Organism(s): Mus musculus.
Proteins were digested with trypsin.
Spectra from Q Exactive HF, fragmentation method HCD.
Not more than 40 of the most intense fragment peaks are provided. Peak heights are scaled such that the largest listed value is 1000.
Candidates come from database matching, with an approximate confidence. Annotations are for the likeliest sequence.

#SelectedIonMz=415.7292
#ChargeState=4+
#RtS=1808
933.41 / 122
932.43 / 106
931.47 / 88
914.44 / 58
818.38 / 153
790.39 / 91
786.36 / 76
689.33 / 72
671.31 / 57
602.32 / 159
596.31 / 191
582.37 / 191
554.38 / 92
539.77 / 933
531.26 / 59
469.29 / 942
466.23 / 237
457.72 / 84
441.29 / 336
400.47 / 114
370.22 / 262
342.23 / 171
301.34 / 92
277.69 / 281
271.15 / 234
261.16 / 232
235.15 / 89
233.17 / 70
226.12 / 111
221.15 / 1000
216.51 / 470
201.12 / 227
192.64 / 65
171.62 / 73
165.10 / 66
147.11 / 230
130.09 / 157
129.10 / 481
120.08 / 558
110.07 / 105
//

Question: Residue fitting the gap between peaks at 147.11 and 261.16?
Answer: Gap 114.05: asparagine (N), residue mass 114.04.

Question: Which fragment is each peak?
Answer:
imm(F) 120.08
y1-H2O 129.10
y1-NH3 130.09
y1 147.11
b5++ 235.15
y2 261.16
b3 271.15
a4 342.23
b4 370.22
a5 441.29
y7-NH3++ 457.72
y7++ 466.23
b5 469.29
y8-NH3++ 531.26
y8++ 539.77
a6 554.38
b6 582.37
y9++ 596.31
y7-NH3 914.44
y7 931.47

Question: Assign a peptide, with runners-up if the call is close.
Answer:
1. GGRVVIFQREQENK [0.99]